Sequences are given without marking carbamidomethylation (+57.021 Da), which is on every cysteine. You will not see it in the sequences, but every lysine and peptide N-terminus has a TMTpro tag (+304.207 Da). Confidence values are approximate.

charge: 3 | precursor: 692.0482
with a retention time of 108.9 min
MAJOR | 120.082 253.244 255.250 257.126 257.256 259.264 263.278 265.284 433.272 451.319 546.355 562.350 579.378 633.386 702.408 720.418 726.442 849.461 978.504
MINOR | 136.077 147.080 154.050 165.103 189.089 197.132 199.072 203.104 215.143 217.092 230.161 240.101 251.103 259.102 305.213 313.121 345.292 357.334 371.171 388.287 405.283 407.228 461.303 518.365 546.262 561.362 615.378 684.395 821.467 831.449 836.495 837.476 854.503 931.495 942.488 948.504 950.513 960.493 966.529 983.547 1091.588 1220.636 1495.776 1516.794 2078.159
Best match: QLSSEELEQFQK (confidence 99%)
Chemical formula: C79[13C]14H150N18[15N]4O30 | Intensity explained: 38% | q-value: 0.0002 | Protein: Isoleucine--tRNA ligase, cytoplasmic (Iars1, G3HP24) | Location: 918-929
Fragment assignments: 120.08 = Imm-F, 305.21 = tag ion, 433.27 = b1, 451.32 = y1, 518.37 = a2, 546.36 = b2, 562.35 = y2-NH3, 579.38 = y2, 615.38 = b3-H2O, 633.39 = b3, 702.41 = b4-H2O, 720.42 = b4, 726.44 = y3, 821.47 = a5, 831.45 = b5-H2O, 836.50 = y4-H2O, 837.48 = y4-NH3, 849.46 = b5, 854.50 = y4, 950.51 = a6, 960.49 = b6-H2O, 978.50 = b6, 983.55 = y5, 1091.59 = b7, 1220.64 = b8

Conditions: The sample was taken from Cricetulus griseus. Experimental condition: run type: fraction series; strain: CHO-K1 GS; material: cells; extract: tryptic peptides, high pH reversed-phase fraction; fraction: fraction 2. Digested with trypsin. Analysis was carried out on timsTOF Pro.